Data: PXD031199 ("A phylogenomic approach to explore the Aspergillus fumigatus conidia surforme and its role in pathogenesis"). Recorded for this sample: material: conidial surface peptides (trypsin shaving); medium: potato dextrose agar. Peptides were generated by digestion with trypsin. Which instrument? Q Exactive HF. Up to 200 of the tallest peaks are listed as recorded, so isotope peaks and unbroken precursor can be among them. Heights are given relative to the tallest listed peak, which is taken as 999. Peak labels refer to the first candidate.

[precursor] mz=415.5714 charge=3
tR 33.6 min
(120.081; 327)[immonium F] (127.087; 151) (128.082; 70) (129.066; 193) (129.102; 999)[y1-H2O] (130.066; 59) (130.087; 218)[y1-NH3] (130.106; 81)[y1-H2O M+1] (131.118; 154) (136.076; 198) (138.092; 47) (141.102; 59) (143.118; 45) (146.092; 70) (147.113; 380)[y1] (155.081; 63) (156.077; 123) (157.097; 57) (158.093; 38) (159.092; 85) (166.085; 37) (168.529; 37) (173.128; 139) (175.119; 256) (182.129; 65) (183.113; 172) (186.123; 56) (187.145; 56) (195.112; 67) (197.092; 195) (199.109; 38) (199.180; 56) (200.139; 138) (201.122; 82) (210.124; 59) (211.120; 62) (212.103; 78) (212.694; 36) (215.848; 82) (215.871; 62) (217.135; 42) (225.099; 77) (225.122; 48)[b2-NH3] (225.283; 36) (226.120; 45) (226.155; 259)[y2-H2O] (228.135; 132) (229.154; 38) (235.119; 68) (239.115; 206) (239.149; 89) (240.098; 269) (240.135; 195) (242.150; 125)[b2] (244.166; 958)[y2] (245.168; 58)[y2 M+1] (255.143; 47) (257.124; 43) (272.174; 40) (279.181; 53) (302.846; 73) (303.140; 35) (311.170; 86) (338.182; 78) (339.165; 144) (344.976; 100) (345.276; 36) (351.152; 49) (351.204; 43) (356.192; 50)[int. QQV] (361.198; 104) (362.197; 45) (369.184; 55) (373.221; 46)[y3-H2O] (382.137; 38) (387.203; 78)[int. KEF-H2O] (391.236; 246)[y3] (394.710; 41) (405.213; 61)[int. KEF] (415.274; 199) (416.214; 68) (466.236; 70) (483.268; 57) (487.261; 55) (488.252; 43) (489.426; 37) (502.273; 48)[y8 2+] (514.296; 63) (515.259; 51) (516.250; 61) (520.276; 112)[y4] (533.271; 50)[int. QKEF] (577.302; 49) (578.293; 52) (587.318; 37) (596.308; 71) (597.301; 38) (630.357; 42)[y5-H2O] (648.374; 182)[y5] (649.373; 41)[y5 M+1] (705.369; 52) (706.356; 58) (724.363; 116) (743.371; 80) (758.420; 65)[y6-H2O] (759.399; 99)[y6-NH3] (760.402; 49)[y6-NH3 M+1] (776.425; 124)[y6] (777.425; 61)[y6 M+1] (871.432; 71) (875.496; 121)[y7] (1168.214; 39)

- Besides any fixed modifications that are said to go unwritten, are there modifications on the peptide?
  No, there is none to report.

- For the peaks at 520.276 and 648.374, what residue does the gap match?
  Here the gap is 128.098, a match for lysine (K) with its residue mass of 128.095.

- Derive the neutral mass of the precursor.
  In daltons, 1243.692, from (m/z − 1.00728) × 3.

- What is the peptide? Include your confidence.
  {"IQQVQKEFPK": "99%"}

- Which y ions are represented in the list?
  y1, y2, y3, y4, y5, y6, y7 and y8.